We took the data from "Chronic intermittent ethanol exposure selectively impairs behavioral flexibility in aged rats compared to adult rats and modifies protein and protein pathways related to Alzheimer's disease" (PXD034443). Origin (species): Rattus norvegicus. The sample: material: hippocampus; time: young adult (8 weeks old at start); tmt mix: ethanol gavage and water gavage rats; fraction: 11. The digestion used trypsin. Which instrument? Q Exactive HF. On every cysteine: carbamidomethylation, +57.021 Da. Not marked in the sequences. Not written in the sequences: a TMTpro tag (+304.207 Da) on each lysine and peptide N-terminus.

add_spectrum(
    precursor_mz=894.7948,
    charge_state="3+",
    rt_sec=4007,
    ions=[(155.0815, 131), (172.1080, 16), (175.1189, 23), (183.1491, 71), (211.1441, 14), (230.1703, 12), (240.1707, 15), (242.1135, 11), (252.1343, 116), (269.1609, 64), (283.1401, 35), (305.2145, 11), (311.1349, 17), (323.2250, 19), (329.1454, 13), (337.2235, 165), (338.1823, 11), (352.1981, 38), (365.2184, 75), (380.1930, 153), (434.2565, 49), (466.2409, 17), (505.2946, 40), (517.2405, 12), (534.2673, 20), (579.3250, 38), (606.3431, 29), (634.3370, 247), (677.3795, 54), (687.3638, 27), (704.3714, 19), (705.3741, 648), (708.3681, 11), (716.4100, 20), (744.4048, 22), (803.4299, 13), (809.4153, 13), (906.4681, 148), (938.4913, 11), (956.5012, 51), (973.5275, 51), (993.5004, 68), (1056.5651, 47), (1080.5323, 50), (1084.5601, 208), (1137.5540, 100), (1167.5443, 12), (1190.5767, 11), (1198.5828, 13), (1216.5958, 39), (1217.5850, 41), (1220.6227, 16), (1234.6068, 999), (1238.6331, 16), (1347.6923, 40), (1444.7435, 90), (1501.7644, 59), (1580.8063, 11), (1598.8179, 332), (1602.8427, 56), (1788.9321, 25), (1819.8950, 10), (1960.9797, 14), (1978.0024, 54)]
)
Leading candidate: EAEAPPGQPGPLPGSSPTELQYR, confident
Calculated monoisotopic mass: 2681.3621 Da
Precursor error: +0.2 ppm
Matched intensity: 89%
Bonds covered: 20 of 22
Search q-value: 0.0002
Measured neutral mass: 2681.363 Da
Interpreted peaks: internal PG 155.08; y1 175.12; internal PL-28 183.15; internal PL 211.14; internal PGS 242.11; internal PPG 252.13; internal PGQ 283.14; intact tag 305.21; internal PGSS 329.15; y2 338.18; internal PGPL 365.22; internal PPGQ 380.19; b1 434.26; y3 466.24; b2 505.29; internal PPGQPG 534.27; y4 579.33; a3 606.34; b3 634.34; a4 677.38; b4-18 687.36; b4 705.37; y5 708.37; y6 809.42; y7 906.47; b7-18 938.49; b7 956.50; y8 993.50; a8 1056.57; y9 1080.53; b8 1084.56; y10 1137.55; y11-18 1216.60; y11-17 1217.59; b10-18 1220.62; y11 1234.61; b10 1238.63; y12 1347.69; y13 1444.74; y14 1501.76; y15-18 1580.81; y15 1598.82; b14 1602.84; y19-17 1960.98; y19 1978.00